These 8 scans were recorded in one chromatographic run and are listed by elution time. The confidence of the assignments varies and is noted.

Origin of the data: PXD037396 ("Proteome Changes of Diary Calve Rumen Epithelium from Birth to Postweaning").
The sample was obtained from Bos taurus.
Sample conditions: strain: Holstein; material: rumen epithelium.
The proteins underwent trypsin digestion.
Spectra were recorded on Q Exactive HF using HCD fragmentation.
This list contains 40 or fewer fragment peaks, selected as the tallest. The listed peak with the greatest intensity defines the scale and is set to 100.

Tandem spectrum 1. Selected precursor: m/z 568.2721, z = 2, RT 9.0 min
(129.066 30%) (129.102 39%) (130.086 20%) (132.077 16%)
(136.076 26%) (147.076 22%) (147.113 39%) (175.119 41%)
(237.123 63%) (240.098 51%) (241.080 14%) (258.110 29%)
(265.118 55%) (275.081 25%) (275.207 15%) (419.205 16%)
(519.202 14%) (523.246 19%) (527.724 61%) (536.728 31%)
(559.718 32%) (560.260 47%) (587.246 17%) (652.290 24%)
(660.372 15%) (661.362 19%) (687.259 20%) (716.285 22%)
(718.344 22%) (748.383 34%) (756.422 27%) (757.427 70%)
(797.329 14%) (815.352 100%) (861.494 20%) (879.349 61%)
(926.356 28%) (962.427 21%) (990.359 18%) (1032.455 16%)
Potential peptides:
1) NC[Carbamidomethyl]LSAAEDKK 0.90
What each peak is:
(129.066 30%)[?] (129.102 39%)[y(1)-H2O] (130.086 20%)[y(1)-NH3] (132.077 16%)[?]
(136.076 26%)[?] (147.076 22%)[?] (147.113 39%)[y(1)] (175.119 41%)[?]
(237.123 63%)[?] (240.098 51%)[?] (241.080 14%)[?] (258.110 29%)[?]
(265.118 55%)[?] (275.081 25%)[b(2)] (275.207 15%)[y(2)] (419.205 16%)[?]
(519.202 14%)[?] (523.246 19%)[?] (527.724 61%)[?] (536.728 31%)[?]
(559.718 32%)[?] (560.260 47%)[?] (587.246 17%)[?] (652.290 24%)[?]
(660.372 15%)[?] (661.362 19%)[?] (687.259 20%)[?] (716.285 22%)[?]
(718.344 22%)[?] (748.383 34%)[y(7)] (756.422 27%)[?] (757.427 70%)[?]
(797.329 14%)[?] (815.352 100%)[?] (861.494 20%)[?] (879.349 61%)[?]
(926.356 28%)[?] (962.427 21%)[?] (990.359 18%)[?] (1032.455 16%)[?]

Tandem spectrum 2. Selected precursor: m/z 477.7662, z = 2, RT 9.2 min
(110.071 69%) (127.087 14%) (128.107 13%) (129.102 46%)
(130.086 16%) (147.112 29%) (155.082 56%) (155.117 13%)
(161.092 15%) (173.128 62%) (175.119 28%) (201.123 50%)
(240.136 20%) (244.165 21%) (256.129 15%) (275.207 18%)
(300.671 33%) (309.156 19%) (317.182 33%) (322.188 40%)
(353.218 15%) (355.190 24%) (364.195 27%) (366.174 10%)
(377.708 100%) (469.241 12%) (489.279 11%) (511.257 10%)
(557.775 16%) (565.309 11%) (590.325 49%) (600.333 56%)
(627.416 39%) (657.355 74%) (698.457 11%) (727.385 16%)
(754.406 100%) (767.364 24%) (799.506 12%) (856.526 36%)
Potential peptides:
1) VTPGPATSPK 0.99
What each peak is:
(110.071 69%)[?] (127.087 14%)[internal PG-CO] (128.107 13%)[?] (129.102 46%)[y(1)-H2O]
(130.086 16%)[y(1)-NH3] (147.112 29%)[y(1)] (155.082 56%)[internal PG] (155.117 13%)[?]
(161.092 15%)[?] (173.128 62%)[a(2)] (175.119 28%)[?] (201.123 50%)[b(2)]
(240.136 20%)[?] (244.165 21%)[y(2)] (256.129 15%)[internal TPG] (275.207 18%)[?]
(300.671 33%)[y(6) 2+] (309.156 19%)[?] (317.182 33%)[?] (322.188 40%)[?]
(353.218 15%)[?] (355.190 24%)[?] (364.195 27%)[?] (366.174 10%)[?]
(377.708 100%)[y(8) 2+] (469.241 12%)[?] (489.279 11%)[?] (511.257 10%)[?]
(557.775 16%)[?] (565.309 11%)[?] (590.325 49%)[?] (600.333 56%)[y(6)]
(627.416 39%)[?] (657.355 74%)[y(7)] (698.457 11%)[?] (727.385 16%)[?]
(754.406 100%)[y(8)] (767.364 24%)[?] (799.506 12%)[?] (856.526 36%)[?]

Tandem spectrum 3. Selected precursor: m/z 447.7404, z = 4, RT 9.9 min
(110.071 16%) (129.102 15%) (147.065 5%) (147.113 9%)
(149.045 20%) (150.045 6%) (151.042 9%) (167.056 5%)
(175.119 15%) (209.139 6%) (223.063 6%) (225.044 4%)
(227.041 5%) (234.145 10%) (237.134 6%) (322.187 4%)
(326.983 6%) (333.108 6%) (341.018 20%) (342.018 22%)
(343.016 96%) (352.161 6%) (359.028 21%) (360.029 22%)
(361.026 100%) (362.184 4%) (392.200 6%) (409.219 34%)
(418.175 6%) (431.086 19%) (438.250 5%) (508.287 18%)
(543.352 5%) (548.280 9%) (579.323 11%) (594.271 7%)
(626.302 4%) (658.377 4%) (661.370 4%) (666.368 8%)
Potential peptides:
1) KVAHSEKPGSTSAVSFR 0.90
What each peak is:
(110.071 16%)[immonium H] (129.102 15%)[?] (147.065 5%)[?] (147.113 9%)[?]
(149.045 20%)[?] (150.045 6%)[?] (151.042 9%)[?] (167.056 5%)[?]
(175.119 15%)[y(1)] (209.139 6%)[?] (223.063 6%)[?] (225.044 4%)[?]
(227.041 5%)[?] (234.145 10%)[?] (237.134 6%)[?] (322.187 4%)[y(2)]
(326.983 6%)[?] (333.108 6%)[?] (341.018 20%)[?] (342.018 22%)[?]
(343.016 96%)[?] (352.161 6%)[?] (359.028 21%)[?] (360.029 22%)[?]
(361.026 100%)[?] (362.184 4%)[?] (392.200 6%)[?] (409.219 34%)[y(3)]
(418.175 6%)[?] (431.086 19%)[?] (438.250 5%)[?] (508.287 18%)[y(4)]
(543.352 5%)[?] (548.280 9%)[?] (579.323 11%)[y(5)] (594.271 7%)[?]
(626.302 4%)[?] (658.377 4%)[?] (661.370 4%)[?] (666.368 8%)[?]
Probable co-eluting peptide: HVDPVISK/2 at m/z 447.76, with y(1) (147.113); y(2) (234.145); b(2) (237.134); b(3) (352.161); y(5) (543.352); b(5) (548.280); y(6) (658.377); b(6) (661.370)

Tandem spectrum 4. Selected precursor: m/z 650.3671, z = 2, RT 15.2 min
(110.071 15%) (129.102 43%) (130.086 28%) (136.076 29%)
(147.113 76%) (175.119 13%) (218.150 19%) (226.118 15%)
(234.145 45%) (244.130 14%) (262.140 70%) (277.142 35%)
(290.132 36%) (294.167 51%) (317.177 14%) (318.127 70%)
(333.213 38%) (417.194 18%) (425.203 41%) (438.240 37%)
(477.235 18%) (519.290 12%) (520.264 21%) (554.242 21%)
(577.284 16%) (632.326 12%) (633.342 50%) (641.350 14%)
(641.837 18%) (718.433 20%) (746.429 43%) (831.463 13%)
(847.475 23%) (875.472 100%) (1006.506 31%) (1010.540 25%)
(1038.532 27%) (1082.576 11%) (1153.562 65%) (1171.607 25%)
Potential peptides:
1) KPGSVVAAATAEAK 0.60
What each peak is:
(110.071 15%)[?] (129.102 43%)[y(1)-H2O] (130.086 28%)[y(1)-NH3] (136.076 29%)[?]
(147.113 76%)[y(1)] (175.119 13%)[?] (218.150 19%)[y(2)] (226.118 15%)[?]
(234.145 45%)[?] (244.130 14%)[?] (262.140 70%)[?] (277.142 35%)[?]
(290.132 36%)[?] (294.167 51%)[?] (317.177 14%)[?] (318.127 70%)[?]
(333.213 38%)[?] (417.194 18%)[?] (425.203 41%)[?] (438.240 37%)[?]
(477.235 18%)[?] (519.290 12%)[?] (520.264 21%)[?] (554.242 21%)[?]
(577.284 16%)[?] (632.326 12%)[?] (633.342 50%)[?] (641.350 14%)[precursor-H2O 2+]
(641.837 18%)[?] (718.433 20%)[?] (746.429 43%)[?] (831.463 13%)[y(9)]
(847.475 23%)[?] (875.472 100%)[?] (1006.506 31%)[?] (1010.540 25%)[?]
(1038.532 27%)[?] (1082.576 11%)[b(12)] (1153.562 65%)[?] (1171.607 25%)[?]

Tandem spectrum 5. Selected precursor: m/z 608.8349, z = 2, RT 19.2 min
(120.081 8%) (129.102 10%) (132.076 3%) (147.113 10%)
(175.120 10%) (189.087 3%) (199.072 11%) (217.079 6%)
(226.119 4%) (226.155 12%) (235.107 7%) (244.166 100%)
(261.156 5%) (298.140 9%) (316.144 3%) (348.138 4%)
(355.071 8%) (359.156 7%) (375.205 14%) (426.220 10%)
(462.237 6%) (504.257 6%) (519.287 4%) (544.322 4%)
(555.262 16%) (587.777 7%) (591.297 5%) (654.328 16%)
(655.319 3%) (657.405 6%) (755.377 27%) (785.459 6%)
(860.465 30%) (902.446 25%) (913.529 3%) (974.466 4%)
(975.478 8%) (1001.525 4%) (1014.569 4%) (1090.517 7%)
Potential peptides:
1) TTTQQLQAAVR 0.90
What each peak is:
(120.081 8%)[?] (129.102 10%)[?] (132.076 3%)[?] (147.113 10%)[?]
(175.120 10%)[y(1)] (189.087 3%)[?] (199.072 11%)[?] (217.079 6%)[?]
(226.119 4%)[?] (226.155 12%)[?] (235.107 7%)[?] (244.166 100%)[?]
(261.156 5%)[?] (298.140 9%)[?] (316.144 3%)[?] (348.138 4%)[?]
(355.071 8%)[?] (359.156 7%)[?] (375.205 14%)[?] (426.220 10%)[?]
(462.237 6%)[?] (504.257 6%)[?] (519.287 4%)[?] (544.322 4%)[y(5)]
(555.262 16%)[?] (587.777 7%)[?] (591.297 5%)[?] (654.328 16%)[?]
(655.319 3%)[?] (657.405 6%)[y(6)] (755.377 27%)[?] (785.459 6%)[y(7)]
(860.465 30%)[?] (902.446 25%)[?] (913.529 3%)[y(8)] (974.466 4%)[?]
(975.478 8%)[?] (1001.525 4%)[?] (1014.569 4%)[y(9)] (1090.517 7%)[?]

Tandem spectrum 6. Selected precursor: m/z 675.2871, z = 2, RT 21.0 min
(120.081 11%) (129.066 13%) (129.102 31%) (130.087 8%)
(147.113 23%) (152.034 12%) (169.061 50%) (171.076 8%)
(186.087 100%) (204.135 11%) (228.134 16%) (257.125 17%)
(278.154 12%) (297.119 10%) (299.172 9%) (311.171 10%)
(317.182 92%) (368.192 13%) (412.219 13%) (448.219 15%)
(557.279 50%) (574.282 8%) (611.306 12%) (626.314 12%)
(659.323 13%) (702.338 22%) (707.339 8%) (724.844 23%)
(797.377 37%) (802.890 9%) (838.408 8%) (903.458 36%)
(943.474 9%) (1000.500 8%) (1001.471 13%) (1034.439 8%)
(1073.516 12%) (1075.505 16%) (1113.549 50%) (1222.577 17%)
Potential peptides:
1) WEFTC[Carbamidomethyl]QHGER 0.60
What each peak is:
(120.081 11%)[immonium F] (129.066 13%)[?] (129.102 31%)[?] (130.087 8%)[?]
(147.113 23%)[?] (152.034 12%)[?] (169.061 50%)[?] (171.076 8%)[?]
(186.087 100%)[?] (204.135 11%)[?] (228.134 16%)[?] (257.125 17%)[?]
(278.154 12%)[?] (297.119 10%)[?] (299.172 9%)[?] (311.171 10%)[?]
(317.182 92%)[?] (368.192 13%)[?] (412.219 13%)[?] (448.219 15%)[?]
(557.279 50%)[?] (574.282 8%)[?] (611.306 12%)[?] (626.314 12%)[?]
(659.323 13%)[?] (702.338 22%)[?] (707.339 8%)[?] (724.844 23%)[?]
(797.377 37%)[?] (802.890 9%)[?] (838.408 8%)[?] (903.458 36%)[?]
(943.474 9%)[?] (1000.500 8%)[?] (1001.471 13%)[?] (1034.439 8%)[y(8)]
(1073.516 12%)[?] (1075.505 16%)[?] (1113.549 50%)[?] (1222.577 17%)[?]
Probable co-eluting peptide: KFGDPVVQSDMK/2 at m/z 675.84, with y(1) (147.113); y(2) (278.154); b(4) (448.219); y(6) (707.339); y(8) (903.458); y(10) (1075.505); y(11) (1222.577)

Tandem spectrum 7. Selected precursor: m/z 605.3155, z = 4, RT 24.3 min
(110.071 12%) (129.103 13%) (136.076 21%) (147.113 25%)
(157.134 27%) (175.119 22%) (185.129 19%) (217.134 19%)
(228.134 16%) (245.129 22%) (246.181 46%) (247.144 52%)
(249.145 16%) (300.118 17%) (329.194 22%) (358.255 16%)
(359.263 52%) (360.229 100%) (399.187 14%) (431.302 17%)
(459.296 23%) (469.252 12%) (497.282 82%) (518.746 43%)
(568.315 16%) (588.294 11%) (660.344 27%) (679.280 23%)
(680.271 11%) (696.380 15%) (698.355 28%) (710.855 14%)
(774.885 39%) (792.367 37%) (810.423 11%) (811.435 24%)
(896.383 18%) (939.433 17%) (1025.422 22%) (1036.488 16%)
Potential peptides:
1) RPAGSVQNPVYHNQPLYPAPGR 0.90
What each peak is:
(110.071 12%)[immonium H] (129.103 13%)[?] (136.076 21%)[immonium Y] (147.113 25%)[?]
(157.134 27%)[?] (175.119 22%)[y(1)] (185.129 19%)[?] (217.134 19%)[?]
(228.134 16%)[?] (245.129 22%)[?] (246.181 46%)[?] (247.144 52%)[?]
(249.145 16%)[y(5) 2+] (300.118 17%)[?] (329.194 22%)[y(3)] (358.255 16%)[?]
(359.263 52%)[?] (360.229 100%)[?] (399.187 14%)[?] (431.302 17%)[?]
(459.296 23%)[?] (469.252 12%)[b(5)] (497.282 82%)[y(5)] (518.746 43%)[?]
(568.315 16%)[b(6)] (588.294 11%)[?] (660.344 27%)[y(6)] (679.280 23%)[?]
(680.271 11%)[?] (696.380 15%)[b(7)] (698.355 28%)[?] (710.855 14%)[b(13) 2+]
(774.885 39%)[b(14) 2+] (792.367 37%)[?] (810.423 11%)[b(8)] (811.435 24%)[?]
(896.383 18%)[?] (939.433 17%)[?] (1025.422 22%)[?] (1036.488 16%)[?]

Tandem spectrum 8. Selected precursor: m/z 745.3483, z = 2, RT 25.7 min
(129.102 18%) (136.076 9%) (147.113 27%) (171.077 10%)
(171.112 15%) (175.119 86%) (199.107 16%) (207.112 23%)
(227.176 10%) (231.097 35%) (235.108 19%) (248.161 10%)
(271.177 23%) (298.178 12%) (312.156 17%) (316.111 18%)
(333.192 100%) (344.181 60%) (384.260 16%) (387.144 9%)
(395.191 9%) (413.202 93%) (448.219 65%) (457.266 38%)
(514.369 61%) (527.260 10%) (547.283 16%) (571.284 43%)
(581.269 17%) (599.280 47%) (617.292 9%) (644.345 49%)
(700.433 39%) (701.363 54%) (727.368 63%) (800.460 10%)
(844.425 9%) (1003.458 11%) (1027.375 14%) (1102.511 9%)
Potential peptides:
1) AYATSQQMYEAVK 0.60
What each peak is:
(129.102 18%)[y(1)-H2O] (136.076 9%)[immonium Y] (147.113 27%)[y(1)] (171.077 10%)[?]
(171.112 15%)[?] (175.119 86%)[?] (199.107 16%)[?] (207.112 23%)[a(2)]
(227.176 10%)[?] (231.097 35%)[?] (235.108 19%)[b(2)] (248.161 10%)[?]
(271.177 23%)[?] (298.178 12%)[?] (312.156 17%)[?] (316.111 18%)[?]
(333.192 100%)[?] (344.181 60%)[?] (384.260 16%)[?] (387.144 9%)[?]
(395.191 9%)[?] (413.202 93%)[?] (448.219 65%)[?] (457.266 38%)[?]
(514.369 61%)[?] (527.260 10%)[?] (547.283 16%)[?] (571.284 43%)[?]
(581.269 17%)[?] (599.280 47%)[?] (617.292 9%)[?] (644.345 49%)[?]
(700.433 39%)[?] (701.363 54%)[?] (727.368 63%)[?] (800.460 10%)[?]
(844.425 9%)[?] (1003.458 11%)[?] (1027.375 14%)[?] (1102.511 9%)[?]